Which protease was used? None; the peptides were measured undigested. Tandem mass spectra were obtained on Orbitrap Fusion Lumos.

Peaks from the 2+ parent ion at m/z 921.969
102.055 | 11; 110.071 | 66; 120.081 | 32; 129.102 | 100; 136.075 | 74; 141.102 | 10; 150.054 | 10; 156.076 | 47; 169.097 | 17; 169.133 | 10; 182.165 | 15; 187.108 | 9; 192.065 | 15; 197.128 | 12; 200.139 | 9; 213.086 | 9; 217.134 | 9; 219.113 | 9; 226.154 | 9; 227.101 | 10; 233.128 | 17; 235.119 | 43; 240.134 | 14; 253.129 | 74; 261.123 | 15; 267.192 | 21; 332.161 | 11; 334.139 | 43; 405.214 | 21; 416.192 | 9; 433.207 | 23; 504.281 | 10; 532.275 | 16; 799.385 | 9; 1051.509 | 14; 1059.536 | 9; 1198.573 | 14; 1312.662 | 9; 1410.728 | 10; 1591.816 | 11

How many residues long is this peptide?
Its length is 15 residues.

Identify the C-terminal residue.
Histidine [H].

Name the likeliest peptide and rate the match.
FADVVIFHQNKQYPH 99%

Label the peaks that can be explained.
156.076 [y1+], 253.129 [y2+], 416.192 [y3+], 1051.509 [y8+], 1198.573 [y9+], 1410.728 [y11+], 219.113 [b2+], 334.139 [b3+], 433.207 [b4+], 532.275 [b5+], 235.119 [y2-H2O+], 405.214 [a4+], 504.281 [a5+], 233.128 [int(YP-CO)], 261.123 [int(YP)], 110.071 [immonium H], 120.081 [immonium F], 136.075 [immonium Y]

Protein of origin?
LOW QUALITY PROTEIN: homeobox protein 2-like (LOC108253070, A0A3Q0J9Q9), residues 144 to 158 (not unique: other genes encoding it, 1).

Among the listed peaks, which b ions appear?
b2, b3, b4 and b5.

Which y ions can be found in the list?
y1, y2, y3, y8, y9 and y11.